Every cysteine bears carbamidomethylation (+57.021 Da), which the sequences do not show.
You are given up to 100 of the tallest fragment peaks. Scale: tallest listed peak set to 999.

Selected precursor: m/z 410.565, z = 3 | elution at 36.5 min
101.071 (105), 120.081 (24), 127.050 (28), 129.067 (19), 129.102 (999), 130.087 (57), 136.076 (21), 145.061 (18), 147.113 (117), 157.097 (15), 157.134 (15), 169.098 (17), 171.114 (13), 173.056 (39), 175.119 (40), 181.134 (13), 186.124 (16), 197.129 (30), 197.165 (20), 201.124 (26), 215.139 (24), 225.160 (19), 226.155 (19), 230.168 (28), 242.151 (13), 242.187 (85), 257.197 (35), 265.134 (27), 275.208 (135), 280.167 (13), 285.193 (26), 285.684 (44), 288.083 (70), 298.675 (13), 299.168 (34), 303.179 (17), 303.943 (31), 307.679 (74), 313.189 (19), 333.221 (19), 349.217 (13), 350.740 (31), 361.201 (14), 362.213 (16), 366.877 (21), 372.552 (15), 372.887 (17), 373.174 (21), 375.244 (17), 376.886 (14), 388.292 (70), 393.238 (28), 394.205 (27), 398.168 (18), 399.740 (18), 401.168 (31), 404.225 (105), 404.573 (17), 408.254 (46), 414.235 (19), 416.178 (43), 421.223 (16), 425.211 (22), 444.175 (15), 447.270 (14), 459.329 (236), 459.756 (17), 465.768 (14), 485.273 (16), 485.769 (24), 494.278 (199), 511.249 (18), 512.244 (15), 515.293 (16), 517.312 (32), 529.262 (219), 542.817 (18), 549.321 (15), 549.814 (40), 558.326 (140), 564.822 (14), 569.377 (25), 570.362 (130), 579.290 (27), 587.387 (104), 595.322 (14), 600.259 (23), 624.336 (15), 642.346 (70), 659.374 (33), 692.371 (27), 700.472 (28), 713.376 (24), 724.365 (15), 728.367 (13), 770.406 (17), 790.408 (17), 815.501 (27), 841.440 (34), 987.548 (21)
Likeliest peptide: TPLKDSAITQR, probability 0.90
Chemical formula: C52H92N16O18; Cleavages seen: 8 of 10; Source protein: tRNA N6-adenosine threonylcarbamoyltransferase (Osgep, Q8BWU5); Taxon: Mus musculus; Observed mass: 1228.673 Da
Interpreted peaks:
101.071,Q immonium
171.114,a_2
175.119,y_1
303.179,y_2
376.886,y_10^3
404.225,y_3
459.756,y_8^2
517.312,y_4
564.822,y_10^2
624.336,b_6-H2O
642.346,b_6
713.376,b_7
790.408,y_7
Probable co-eluting peptide: LKGDDLQAIKK, 3+, precursor 410.25. Ions: y_1 147.113, b_2 242.187, y_2 275.208, y_3 388.292, b_4 414.235, y_4 459.329, b_5 529.262, y_5 587.387, y_6 700.472, b_7 770.406, y_7 815.501, b_8 841.440, y_9 987.548

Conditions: Organism(s): Mus musculus. Conditions of this sample: genotype: wild type; health: healthy. Digestion was done with trypsin. MS2 spectra: HCD, acquired on Q Exactive HF-X.